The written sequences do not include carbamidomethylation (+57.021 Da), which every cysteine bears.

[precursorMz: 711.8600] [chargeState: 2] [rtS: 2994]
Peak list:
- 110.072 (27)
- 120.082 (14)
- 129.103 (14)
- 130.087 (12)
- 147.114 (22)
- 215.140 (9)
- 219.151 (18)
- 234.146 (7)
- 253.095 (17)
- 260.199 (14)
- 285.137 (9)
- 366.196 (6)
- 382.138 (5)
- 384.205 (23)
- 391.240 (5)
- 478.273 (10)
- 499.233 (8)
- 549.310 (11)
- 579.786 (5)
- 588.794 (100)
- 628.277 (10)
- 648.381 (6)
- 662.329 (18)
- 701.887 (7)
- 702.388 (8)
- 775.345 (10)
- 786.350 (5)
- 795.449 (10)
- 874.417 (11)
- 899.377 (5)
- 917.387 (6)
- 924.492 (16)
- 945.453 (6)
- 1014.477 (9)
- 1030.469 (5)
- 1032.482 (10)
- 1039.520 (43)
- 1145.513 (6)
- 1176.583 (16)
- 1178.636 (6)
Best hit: VFHDEFVASMIK, probability 0.90
PTMs: none | Formula: C66H99N15O18S | Cleavages seen: 11 of 11 | Protein match: Plexin-A4 (PLXNA4, Q9HCM2) | Protein positions: 217-228 | Neutral mass: 1421.705 Da | Stretches of unproven order: none
Peaks accounted for:
* 147.11 = y1
* 260.20 = y2
* 391.24 = y3
* 478.27 = y4
* 549.31 = y5
* 648.38 = y6
* 795.45 = y7
* 924.49 = y8
* 1039.52 = y9
* 1176.58 = y10
* 588.79 = y10++
* 662.33 = y11++
* 384.21 = b3
* 499.23 = b4
* 628.28 = b5
* 775.35 = b6
* 874.42 = b7
* 945.45 = b8
* 1032.48 = b9
* 129.10 = y1-H2O
* 130.09 = y1-NH3
* 579.79 = y10-H2O++
* 366.20 = b3-H2O
* 1014.48 = b9-H2O
* 1145.51 = b10-H2O
* 219.15 = a2
* 253.10 = internal HD
* 285.14 = internal FH
* 382.14 = internal HDE
* 110.07 = Imm-H
* 120.08 = Imm-F

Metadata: The sample under study is from Homo sapiens. The spectra were recorded with HCD fragmentation.